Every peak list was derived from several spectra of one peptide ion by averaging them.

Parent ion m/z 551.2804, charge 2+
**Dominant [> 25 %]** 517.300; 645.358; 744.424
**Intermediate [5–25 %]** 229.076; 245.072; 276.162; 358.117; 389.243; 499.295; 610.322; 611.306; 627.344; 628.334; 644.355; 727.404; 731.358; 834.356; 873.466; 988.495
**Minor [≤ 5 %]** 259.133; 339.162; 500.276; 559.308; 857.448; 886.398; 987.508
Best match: [+42.0106]-ADEVQQLTR
Probability: 0.99
Elemental formula: C45H76N14O18 | Calculated mass: 1100.5462 Da | Explained intensity: 86% | Bonds covered: 7 of 8 | Order not shown by the fragments: T8-R9
Explained peaks:
- 645.358: y5
- 744.424: y6
- 517.300: y4
- 628.334: y5-NH3
- 358.117: b3
- 245.072: internal DE
- 873.466: y7
- 389.243: y3
- 988.495: y8
- 276.162: y2
- 229.076: b2
- 727.404: y6-NH3
- 499.295: y4-H2O
- 627.344: y5-H2O
- 500.276: y4-NH3
- 259.133: y2-NH3

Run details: Derived from Zea mays. Tandem mass spectra were obtained by CID.